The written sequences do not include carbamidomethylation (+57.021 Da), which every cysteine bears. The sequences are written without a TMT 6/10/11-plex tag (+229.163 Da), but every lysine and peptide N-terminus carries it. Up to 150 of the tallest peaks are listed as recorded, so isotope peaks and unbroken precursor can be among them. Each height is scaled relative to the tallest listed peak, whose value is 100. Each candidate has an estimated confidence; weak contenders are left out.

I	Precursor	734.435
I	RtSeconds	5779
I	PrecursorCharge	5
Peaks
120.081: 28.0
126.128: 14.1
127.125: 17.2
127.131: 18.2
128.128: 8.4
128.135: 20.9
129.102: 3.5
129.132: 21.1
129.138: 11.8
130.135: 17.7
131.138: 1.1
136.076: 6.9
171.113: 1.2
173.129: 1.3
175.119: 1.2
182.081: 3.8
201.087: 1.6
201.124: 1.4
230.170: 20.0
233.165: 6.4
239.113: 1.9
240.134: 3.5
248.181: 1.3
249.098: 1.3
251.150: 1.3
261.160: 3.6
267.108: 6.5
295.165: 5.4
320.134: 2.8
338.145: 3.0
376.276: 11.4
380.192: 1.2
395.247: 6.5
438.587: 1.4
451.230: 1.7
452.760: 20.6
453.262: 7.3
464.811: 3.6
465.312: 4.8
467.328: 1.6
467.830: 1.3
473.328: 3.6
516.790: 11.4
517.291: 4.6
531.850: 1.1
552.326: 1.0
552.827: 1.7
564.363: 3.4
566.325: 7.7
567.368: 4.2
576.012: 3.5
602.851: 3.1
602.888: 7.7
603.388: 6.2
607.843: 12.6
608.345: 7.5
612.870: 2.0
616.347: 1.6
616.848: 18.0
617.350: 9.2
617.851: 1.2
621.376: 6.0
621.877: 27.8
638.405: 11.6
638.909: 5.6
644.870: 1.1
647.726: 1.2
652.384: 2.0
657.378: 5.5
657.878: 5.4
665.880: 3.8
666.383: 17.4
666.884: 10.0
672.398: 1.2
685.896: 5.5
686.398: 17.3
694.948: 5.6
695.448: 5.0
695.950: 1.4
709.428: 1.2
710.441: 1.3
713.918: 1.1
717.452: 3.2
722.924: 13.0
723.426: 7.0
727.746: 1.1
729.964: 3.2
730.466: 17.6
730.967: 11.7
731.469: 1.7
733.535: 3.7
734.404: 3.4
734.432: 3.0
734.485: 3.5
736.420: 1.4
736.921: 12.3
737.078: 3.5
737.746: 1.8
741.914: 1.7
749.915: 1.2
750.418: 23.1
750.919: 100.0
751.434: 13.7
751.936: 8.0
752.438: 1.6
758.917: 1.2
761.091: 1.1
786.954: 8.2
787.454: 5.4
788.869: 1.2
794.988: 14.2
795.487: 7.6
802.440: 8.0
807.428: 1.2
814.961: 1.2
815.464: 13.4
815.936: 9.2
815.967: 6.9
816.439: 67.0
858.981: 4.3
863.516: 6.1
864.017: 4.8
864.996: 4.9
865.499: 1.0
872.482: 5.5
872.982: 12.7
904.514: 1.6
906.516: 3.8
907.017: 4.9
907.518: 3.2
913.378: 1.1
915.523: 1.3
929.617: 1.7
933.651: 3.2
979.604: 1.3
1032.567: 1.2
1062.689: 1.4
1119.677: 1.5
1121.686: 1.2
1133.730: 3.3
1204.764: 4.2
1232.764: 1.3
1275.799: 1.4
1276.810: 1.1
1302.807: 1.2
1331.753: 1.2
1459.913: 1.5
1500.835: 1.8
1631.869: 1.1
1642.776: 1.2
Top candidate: SKDDQVTVIGAGVTLHEALAAAESLKK [99%]
Molecular formula: C151[13C]16H283N37[15N]4O49; Calculated mass: 3667.1332 Da; Explained intensity: 55%; Cleavages seen: 22 of 26; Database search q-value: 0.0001; Protein: Transketolase (Tkt, P40142); Residues: 498-524; Taxon: Mus musculus
Annotation: 126.13 = tag reporter | 127.13 = tag reporter | 127.13 = tag reporter | 128.13 = tag reporter | 128.14 = tag reporter | 129.13 = tag reporter | 129.14 = tag reporter | 130.14 = tag reporter | 131.14 = tag reporter | 230.17 = tag ion | 320.13 = internal-HEA-H2O | 338.15 = internal-HEA | 376.28 = y1 | 380.19 = internal-LHE | 395.25 = b3^2 | 451.23 = internal-LHEA | 452.76 = b4^2 | 453.26 = b4^2 M+1 | 467.33 = y4^2 | 467.83 = y4^2 M+1 | 516.79 = b5^2 | 517.29 = b5^2 M+1 | 531.85 = y5^2 | 566.33 = b6^2 | 567.37 = y6^2 | 576.01 = y12^3 | 602.89 = y7^2 | 603.39 = y7^2 M+1 | 607.84 = b7-H2O^2 | 608.35 = b7-H2O^2 M+1 | 616.85 = b7^2 | 617.35 = b7^2 M+1 | 617.85 = b7^2 M+2 | 638.41 = y8^2 | 638.91 = y8^2 M+1 | 657.38 = b8-H2O^2 | 657.88 = b8-H2O^2 M+1 | 666.38 = b8^2 | 666.88 = b8^2 M+1 | 694.95 = y9^2 | 695.45 = y9^2 M+1 | 695.95 = y9^2 M+2 | 713.92 = b9-H2O^2 | 722.92 = b9^2 | 723.43 = b9^2 M+1 | 730.47 = y10^2 | 730.97 = y10^2 M+1 | 731.47 = y10^2 M+2 | 734.43 = precursor^5 | 737.08 = b17^3 | 751.43 = b10^2 | 751.94 = b10^2 M+1 | 752.44 = b10^2 M+2 | 786.95 = b11^2 | 787.45 = b11^2 M+1 | 794.99 = y11^2 | 795.49 = y11^2 M+1 | 815.46 = b12^2 | 815.97 = b12^2 M+1 | 863.52 = y12^2 | 864.02 = y12^2 M+1 | 865.00 = b13^2 | 865.50 = b13^2 M+1 | 904.51 = b4 | 906.52 = b14-H2O^2 | 907.02 = b14-NH3^2 | 907.52 = b14-NH3^2 M+1 | 915.52 = b14^2 | 933.65 = y4 | 1032.57 = b5 | 1062.69 = y5 | 1133.73 = y6 | 1204.76 = y7 | 1275.80 = y8 | 1276.81 = y8 M+1 | 1331.75 = b8 | 1459.91 = y10

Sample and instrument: Organism: Mus musculus. Sample details: material: liver. enzyme=trypsin. Tandem mass spectra were obtained on Q Exactive HF.